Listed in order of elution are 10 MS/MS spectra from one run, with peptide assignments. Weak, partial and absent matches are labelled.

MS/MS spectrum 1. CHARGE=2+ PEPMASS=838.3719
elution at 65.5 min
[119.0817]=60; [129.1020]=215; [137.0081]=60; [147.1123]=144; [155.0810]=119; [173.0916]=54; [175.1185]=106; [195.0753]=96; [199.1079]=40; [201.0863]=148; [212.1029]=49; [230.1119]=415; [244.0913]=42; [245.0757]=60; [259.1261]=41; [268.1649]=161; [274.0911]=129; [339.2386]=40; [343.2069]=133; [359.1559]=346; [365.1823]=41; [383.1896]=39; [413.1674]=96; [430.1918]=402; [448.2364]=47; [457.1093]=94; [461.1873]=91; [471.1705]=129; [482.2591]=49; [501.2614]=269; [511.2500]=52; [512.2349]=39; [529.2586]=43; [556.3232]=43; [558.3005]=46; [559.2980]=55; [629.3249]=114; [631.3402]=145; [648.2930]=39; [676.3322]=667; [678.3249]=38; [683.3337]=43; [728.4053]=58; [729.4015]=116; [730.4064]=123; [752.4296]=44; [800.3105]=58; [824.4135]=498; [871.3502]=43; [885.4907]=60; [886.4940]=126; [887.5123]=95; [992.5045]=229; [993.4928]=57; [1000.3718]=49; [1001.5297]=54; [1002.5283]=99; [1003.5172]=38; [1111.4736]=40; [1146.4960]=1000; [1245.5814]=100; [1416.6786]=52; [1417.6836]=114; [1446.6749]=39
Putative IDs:
1. TQEAVPEEDPMTAEK selected as M+1 [90%]
Elemental formula: C69H111N17O29S; Residues the ladder does not order: T1-Q2, P6-D9, P10-M11, T12-E14
Annotated peaks: y1-H2O at 129.1020 | y1 at 147.1123 | internal TA-H2O at 155.0810 | internal TA at 173.0916 | internal EA at 201.0863 | b2-H2O at 212.1029 | b2 at 230.1119 | internal ED at 245.0757 | y2-NH3 at 259.1261 | internal AVP at 268.1649 | b3 at 359.1559 | b4-NH3 at 413.1674 | b4 at 430.1918 | y4 at 448.2364 | internal PEED at 471.1705 | a5 at 501.2614 | b5-H2O at 511.2500 | b5-NH3 at 512.2349 | b5 at 529.2586 | y6 at 676.3322 | y10 at 1146.4960 | y11 at 1245.5814

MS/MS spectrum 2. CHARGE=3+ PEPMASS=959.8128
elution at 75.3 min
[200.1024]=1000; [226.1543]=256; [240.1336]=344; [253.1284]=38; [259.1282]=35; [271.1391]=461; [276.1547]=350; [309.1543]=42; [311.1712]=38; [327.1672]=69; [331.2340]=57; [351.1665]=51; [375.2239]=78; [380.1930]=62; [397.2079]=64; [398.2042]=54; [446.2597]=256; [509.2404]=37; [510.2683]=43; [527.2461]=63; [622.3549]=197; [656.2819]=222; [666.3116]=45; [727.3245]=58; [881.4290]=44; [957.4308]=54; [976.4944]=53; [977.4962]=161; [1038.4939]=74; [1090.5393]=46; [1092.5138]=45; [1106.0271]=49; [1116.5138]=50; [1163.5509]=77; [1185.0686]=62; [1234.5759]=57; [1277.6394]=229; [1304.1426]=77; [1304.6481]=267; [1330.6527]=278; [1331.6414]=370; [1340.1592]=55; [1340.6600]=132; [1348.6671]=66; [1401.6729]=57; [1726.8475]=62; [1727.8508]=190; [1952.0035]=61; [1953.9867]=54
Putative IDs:
1. AQAPAASAEEPKPVEAPAAN[Deamidated]SDQTVAVKE [55%]
2. AQAPAASAEEPKPVEAPAANSDQ[Deamidated]TVAVKE [10%]
Annotated peaks, assuming the first: b2 at 200.1024 | internal PK at 226.1543 | internal APA at 240.1336 | b3-H2O at 253.1284 | y2-NH3 at 259.1282 | b3 at 271.1391 | y2 at 276.1547 | internal APAA at 311.1712 | internal PAAS at 327.1672 | b4-NH3 at 351.1665 | y3 at 375.2239 | internal PVEA at 397.2079 | internal PAASA at 398.2042 | y4 at 446.2597 | b6 at 510.2683 | internal PAASAE at 527.2461 | internal PKPVEA at 622.3549 | y9 at 976.4944 | b23^2 at 1116.5138 | y26^2 at 1304.1426 | y13 at 1330.6527 | y14 at 1401.6729 | y17 at 1726.8475 | y19 at 1952.0035

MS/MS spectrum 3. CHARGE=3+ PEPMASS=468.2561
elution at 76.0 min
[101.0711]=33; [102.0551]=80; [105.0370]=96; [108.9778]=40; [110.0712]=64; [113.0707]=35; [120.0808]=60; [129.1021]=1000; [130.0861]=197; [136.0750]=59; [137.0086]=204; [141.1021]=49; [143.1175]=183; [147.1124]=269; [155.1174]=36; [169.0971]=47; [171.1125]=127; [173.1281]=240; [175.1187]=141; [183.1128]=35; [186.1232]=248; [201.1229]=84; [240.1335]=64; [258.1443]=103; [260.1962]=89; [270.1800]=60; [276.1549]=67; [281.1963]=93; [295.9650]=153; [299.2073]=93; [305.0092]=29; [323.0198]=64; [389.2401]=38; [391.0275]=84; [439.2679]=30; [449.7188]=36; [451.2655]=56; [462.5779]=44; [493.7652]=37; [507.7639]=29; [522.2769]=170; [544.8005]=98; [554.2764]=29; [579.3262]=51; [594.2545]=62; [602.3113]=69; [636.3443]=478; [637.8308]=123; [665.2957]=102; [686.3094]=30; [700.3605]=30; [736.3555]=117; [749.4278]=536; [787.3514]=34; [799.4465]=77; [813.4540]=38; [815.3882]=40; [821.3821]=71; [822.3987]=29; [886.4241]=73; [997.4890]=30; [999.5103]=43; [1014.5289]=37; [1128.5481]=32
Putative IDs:
1. KAN[Deamidated]DRLDTVIEK [98%]
Elemental formula: C59H103N17O22; Residues the ladder does not order: D4-V9
Annotated peaks: imm. E at 102.0551 | y1-H2O at 129.1021 | y1-NH3 at 130.0861 | y1 at 147.1124 | b2-NH3 at 183.1128 | y2-H2O at 258.1443 | y2 at 276.1549 | y3 at 389.2401 | b8-NH3^2 at 449.7188 | precursor-NH3^3 at 462.5779 | b9^2 at 507.7639 | y9^2 at 544.8005 | y10^2 at 602.3113 | y11^2 at 637.8308 | y7-H2O at 799.4465 | b9-NH3 at 997.4890 | b9 at 1014.5289

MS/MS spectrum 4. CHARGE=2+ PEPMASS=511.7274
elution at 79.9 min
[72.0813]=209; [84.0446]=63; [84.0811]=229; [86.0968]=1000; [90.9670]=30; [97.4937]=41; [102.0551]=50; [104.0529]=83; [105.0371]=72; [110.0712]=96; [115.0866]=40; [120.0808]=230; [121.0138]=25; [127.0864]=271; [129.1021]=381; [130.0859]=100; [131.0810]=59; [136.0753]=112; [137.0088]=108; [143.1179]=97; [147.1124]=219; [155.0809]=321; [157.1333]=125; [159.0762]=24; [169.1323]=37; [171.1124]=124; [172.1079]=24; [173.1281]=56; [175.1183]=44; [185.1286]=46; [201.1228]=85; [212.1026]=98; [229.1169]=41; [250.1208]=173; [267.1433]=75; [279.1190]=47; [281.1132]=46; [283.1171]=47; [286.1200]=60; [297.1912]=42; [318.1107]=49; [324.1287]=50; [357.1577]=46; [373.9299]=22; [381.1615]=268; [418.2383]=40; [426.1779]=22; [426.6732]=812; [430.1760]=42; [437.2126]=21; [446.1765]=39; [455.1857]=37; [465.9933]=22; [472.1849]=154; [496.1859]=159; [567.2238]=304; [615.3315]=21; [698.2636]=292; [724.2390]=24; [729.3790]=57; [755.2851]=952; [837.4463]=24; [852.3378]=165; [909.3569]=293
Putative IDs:
1. LGPGMADMCK [99%]
Elemental formula: C41H71N11O13S3; Residues the ladder does not order: none
Annotated peaks: imm. K-NH3 at 84.0811 | imm. L/I at 86.0968 | imm. M at 104.0529 | internal GP-CO at 127.0864 | y1-H2O at 129.1021 | y1-NH3 at 130.0859 | a2 at 143.1179 | y1 at 147.1124 | internal GP at 155.0809 | b2 at 171.1124 | internal GPG at 212.1026 | y2 at 250.1208 | internal PGM at 286.1200 | internal MAD at 318.1107 | internal PGMA at 357.1577 | y3 at 381.1615 | y8^2 at 426.6732 | y9-H2O^2 at 446.1765 | y9^2 at 455.1857 | internal PGMAD at 472.1849 | y4 at 496.1859 | y5 at 567.2238 | y6 at 698.2636 | y7 at 755.2851 | y8 at 852.3378 | y9 at 909.3569

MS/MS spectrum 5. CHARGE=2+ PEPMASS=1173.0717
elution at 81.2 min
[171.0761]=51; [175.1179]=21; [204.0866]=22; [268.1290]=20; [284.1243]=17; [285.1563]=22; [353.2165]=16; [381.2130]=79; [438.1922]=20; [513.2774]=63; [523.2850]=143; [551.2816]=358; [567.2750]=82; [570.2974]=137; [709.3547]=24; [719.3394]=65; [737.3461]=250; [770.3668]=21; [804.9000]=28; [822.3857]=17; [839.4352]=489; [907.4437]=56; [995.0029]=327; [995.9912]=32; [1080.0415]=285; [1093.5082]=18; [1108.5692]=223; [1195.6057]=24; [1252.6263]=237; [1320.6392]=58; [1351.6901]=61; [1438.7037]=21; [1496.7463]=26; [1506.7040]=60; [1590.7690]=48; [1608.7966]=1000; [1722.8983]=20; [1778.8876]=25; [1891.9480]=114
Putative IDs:
1. GEP[Oxidation]GPP[Oxidation]GLP[Oxidation]GSVGSP[Oxidation]GVP[Oxidation]GVGPP[Oxidation]GAR [70%]
Annotated peaks: internal P[Oxidation]G at 171.0761 | y1 at 175.1179 | internal P[Oxidation]GP at 268.1290 | internal PP[Oxidation]GL at 381.2130 | y5 at 513.2774 | internal P[Oxidation]GPP[Oxidation]GL at 551.2816 | y6 at 570.2974 | y8-NH3 at 709.3547 | b8-H2O at 719.3394 | b8 at 737.3461 | y18^2 at 804.9000 | y9 at 839.4352 | y22^2 at 995.0029 | y24^2 at 1080.0415 | b12 at 1093.5082 | y12 at 1108.5692 | y13 at 1195.6057 | y14 at 1252.6263 | y15 at 1351.6901 | b17 at 1506.7040 | y18-H2O at 1590.7690 | y18 at 1608.7966 | y20 at 1778.8876 | y21 at 1891.9480

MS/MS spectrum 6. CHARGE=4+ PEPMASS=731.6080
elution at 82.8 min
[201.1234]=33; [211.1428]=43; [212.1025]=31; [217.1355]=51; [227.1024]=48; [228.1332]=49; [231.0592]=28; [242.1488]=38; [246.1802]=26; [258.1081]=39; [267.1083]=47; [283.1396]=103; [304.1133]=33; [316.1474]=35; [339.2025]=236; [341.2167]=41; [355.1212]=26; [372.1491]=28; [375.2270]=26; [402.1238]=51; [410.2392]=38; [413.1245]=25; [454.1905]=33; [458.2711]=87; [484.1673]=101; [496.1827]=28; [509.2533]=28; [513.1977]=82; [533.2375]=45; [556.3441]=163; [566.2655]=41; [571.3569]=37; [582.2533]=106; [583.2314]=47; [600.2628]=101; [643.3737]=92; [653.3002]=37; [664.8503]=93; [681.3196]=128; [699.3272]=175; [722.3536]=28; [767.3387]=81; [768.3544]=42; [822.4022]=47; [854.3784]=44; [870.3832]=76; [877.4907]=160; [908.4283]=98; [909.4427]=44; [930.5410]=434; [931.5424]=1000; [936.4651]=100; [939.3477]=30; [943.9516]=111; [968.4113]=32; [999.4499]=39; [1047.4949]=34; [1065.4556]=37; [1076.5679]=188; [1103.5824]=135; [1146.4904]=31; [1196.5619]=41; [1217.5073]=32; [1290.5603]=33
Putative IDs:
1. QEN[Deamidated]GAVVPLQAGDGEEGPAPEPHSPPSKK [90%]
Elemental formula: C125H195N35O46; Residues the ladder does not order: Q1-E2, N3-V6, P8-Q10, G12-D13, G14-E16, G17-A19, P20-E21, P22-H23, P25-K29
Annotated peaks: internal GAV at 228.1332 | b2 at 258.1081 | internal PLQ at 339.2025 | b3-H2O at 355.1212 | internal QAGD at 372.1491 | internal PLQA at 410.2392 | b5-NH3 at 484.1673 | y5 at 556.3441 | b6-H2O at 582.2533 | b6-NH3 at 583.2314 | b6 at 600.2628 | y6 at 643.3737 | y13^2 at 664.8503 | b7-H2O at 681.3196 | b7 at 699.3272 | y16^2 at 822.4022 | y8 at 877.4907 | y18^2 at 908.4283 | y19^2 at 943.9516 | y10 at 1103.5824

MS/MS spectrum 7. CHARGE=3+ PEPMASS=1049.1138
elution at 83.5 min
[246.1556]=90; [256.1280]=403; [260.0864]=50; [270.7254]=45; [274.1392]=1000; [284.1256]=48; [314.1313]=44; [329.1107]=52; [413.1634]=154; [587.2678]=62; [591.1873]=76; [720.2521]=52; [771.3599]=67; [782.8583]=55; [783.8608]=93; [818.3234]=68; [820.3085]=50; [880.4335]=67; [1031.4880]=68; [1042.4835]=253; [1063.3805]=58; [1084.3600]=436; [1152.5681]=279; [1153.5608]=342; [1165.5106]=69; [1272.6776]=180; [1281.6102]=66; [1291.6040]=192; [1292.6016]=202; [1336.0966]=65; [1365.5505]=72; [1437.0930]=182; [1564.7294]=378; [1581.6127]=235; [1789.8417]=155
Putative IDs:
1. DGSSEDQVEDPALSEPGEEPQRPSPSEPGT, carrying a sodium ion in place of a proton (+21.982 Da) at an undetermined site [40%]
Annotated peaks: y3-H2O at 256.1280 | b3 at 260.0864 | y3 at 274.1392 | internal DPA at 284.1256 | b4-H2O at 329.1107 | internal EPGE at 413.1634 | y6 at 587.2678 | b6 at 591.1873 | y8 at 771.3599 | y15^2 at 782.8583 | b8 at 818.3234 | y20^2 at 1031.4880 | b10 at 1084.3600 | y11 at 1152.5681 | y12 at 1281.6102 | b13 at 1365.5505 | y15 at 1564.7294 | b15 at 1581.6127

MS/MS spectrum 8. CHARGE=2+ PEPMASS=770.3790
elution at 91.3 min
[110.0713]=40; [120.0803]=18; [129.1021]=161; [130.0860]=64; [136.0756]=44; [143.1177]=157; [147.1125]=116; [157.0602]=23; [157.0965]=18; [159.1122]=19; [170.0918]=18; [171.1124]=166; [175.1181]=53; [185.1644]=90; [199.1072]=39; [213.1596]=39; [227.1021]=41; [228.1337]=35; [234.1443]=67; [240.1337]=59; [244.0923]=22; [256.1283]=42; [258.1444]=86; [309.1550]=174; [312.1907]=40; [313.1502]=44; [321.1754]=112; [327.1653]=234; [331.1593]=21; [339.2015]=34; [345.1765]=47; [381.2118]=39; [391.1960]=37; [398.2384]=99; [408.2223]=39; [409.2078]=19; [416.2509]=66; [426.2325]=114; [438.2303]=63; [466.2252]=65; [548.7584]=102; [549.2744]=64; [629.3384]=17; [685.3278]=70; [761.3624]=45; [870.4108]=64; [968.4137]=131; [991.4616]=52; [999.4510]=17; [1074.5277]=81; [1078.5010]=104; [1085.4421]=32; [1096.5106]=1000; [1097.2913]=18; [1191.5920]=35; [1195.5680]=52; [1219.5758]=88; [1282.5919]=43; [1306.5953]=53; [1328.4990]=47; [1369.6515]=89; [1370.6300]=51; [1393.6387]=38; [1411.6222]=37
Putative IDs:
1. GLSSVPEVAEVESSK with a sodium ion in place of a proton (+21.982 Da); the site is not settled [90%]
Annotated peaks: y1-H2O at 129.1021 | y1-NH3 at 130.0860 | a2 at 143.1177 | y1 at 147.1125 | b2 at 171.1124 | y2 at 234.1443 | b3-H2O at 240.1337 | b3 at 258.1444 | y3 at 321.1754 | b4-H2O at 327.1653 | b4 at 345.1765 | b5-H2O at 426.2325 | y10^2 at 548.7584 | y13^2 at 685.3278 | precursor-H2O^2 at 761.3624 | b10 at 991.4616 | y9 at 999.4510 | y10-H2O at 1078.5010 | y10 at 1096.5106 | y11 at 1195.5680 | b12 at 1219.5758 | b13 at 1306.5953 | y13 at 1369.6515 | b14 at 1393.6387

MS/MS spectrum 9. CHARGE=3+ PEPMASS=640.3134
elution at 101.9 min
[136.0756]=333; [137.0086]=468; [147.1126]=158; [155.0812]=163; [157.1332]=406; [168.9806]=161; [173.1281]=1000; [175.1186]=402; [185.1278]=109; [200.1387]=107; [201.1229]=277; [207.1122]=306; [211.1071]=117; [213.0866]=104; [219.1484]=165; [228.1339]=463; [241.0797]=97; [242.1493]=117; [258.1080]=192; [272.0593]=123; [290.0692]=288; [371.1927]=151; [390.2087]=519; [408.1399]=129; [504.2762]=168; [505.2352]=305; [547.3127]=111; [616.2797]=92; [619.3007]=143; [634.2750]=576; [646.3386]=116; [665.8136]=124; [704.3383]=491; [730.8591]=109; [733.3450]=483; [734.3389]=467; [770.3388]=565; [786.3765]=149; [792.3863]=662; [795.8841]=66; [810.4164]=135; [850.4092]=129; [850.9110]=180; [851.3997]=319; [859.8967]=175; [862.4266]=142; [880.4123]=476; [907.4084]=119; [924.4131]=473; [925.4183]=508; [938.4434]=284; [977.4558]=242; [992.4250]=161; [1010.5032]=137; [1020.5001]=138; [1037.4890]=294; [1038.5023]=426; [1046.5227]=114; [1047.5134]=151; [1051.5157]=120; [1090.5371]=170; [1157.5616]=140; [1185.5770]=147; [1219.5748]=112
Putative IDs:
1. SIQ[Deamidated]EIQELDKDDESLR [60%]
2. SIQEIQ[Deamidated]ELDKDDESLR [30%]
Annotated peaks, assuming the first: a2 at 173.1281 | y1 at 175.1186 | b2 at 201.1229 | internal EIQ at 371.1927 | y4 at 504.2762 | y5 at 619.3007 | y11-NH3^2 at 665.8136 | y12^2 at 730.8591 | y6 at 734.3389 | y13-H2O^2 at 786.3765 | y14-H2O^2 at 850.9110 | y14-NH3^2 at 851.3997 | y14^2 at 859.8967 | y7 at 862.4266 | y8 at 977.4558 | y9 at 1090.5371 | b10 at 1185.5770 | y10 at 1219.5748

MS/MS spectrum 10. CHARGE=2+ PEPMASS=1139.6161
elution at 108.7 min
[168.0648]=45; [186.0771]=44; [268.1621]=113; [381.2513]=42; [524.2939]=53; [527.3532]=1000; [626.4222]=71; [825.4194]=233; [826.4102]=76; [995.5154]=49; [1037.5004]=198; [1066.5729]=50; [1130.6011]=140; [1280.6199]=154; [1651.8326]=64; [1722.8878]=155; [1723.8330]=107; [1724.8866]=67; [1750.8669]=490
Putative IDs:
1. NRGPVATEPDKDQGSVVPGLLK selected as M+1 [90%]
Elemental formula: C98H165N29O33; Residues the ladder does not order: N1-V5, A6-E8, P9-D10, K11-D12, Q13-V16, P18-K22
Annotated peaks: internal PGLL at 381.2513 | b5 at 524.2939 | y5 at 527.3532 | y6 at 626.4222 | b8 at 825.4194 | b16^2 at 826.4102 | b10 at 1037.5004 | precursor-NH3^2 at 1130.6011 | b12 at 1280.6199 | b17 at 1750.8669

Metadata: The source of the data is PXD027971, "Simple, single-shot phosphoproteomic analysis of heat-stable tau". Species listed for the study: Macaca mulatta and Rattus norvegicus. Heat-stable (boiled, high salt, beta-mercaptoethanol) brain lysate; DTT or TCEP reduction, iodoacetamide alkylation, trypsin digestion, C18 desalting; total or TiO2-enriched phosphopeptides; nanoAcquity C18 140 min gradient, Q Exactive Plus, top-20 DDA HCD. The sample: material: dorsolateral prefrontal cortex; time: 25.3 years of age; age group: aged; extract: heat-stable fraction, total lysate (unenriched). Digestion of the proteins employed trypsin.